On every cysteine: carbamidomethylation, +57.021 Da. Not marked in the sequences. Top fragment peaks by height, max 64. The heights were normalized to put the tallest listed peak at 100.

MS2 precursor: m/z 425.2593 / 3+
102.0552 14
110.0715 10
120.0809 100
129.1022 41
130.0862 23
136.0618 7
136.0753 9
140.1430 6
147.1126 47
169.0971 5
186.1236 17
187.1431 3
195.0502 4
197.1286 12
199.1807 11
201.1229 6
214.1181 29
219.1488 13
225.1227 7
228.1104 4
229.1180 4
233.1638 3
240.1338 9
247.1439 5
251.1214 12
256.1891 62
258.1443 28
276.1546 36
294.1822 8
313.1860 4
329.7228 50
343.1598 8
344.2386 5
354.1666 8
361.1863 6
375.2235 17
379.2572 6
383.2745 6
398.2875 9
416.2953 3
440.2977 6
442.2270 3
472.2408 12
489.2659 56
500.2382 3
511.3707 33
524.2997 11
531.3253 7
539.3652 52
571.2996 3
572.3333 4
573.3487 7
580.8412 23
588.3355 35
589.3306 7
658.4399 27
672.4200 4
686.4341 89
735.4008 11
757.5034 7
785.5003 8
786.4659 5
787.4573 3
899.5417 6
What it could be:
* LIRGVFVNVEK (0.99)
PTMs: none
Precursor error: +0.5 ppm
Intensity explained: 74%
Cleavages seen: 10 of 10
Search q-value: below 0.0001
From protein: Exocyst complex component 1 (EXOC1, Q9NV70)
Protein positions: 705-715
Protein's organism: Homo sapiens
Observed mass: 1272.756 Da
Marked peaks:
  120.08 imm F
  686.43 b6
  489.27 y4
  539.37 b5
  147.11 y1
  129.10 y1-H2O
  276.15 y2
  588.34 y5
  511.37 a5
  214.12 internal VN
  258.14 y2-H2O
  658.44 a6
  580.84 y10(2+)
  130.09 y1-NH3
  375.22 y3
  186.12 internal VN-CO
  102.06 imm E
  219.15 internal VF-CO
  472.24 y4-NH3
  199.18 a2
  524.30 y9(2+)
  735.40 y6
  785.50 b7
  343.16 internal NVE
  757.50 a7
  201.12 internal VE-CO
  440.30 b4
  361.19 internal FVN
  383.27 b3
  899.54 b8
  247.14 internal VF
  572.33 y10-NH3(2+)
  313.19 internal VNV
  229.12 internal VE
  442.23 internal VNVE

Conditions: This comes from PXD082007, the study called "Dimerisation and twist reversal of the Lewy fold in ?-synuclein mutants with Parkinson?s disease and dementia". The sample was obtained from Homo sapiens. Sample details: material: brain; extract: sarkosyl-insoluble fraction; clinical group: Parkinson's disease; method: label-free LC-MS/MS, Q Exactive Plus. enzyme=trypsin. Note that fragmentation was by HCD.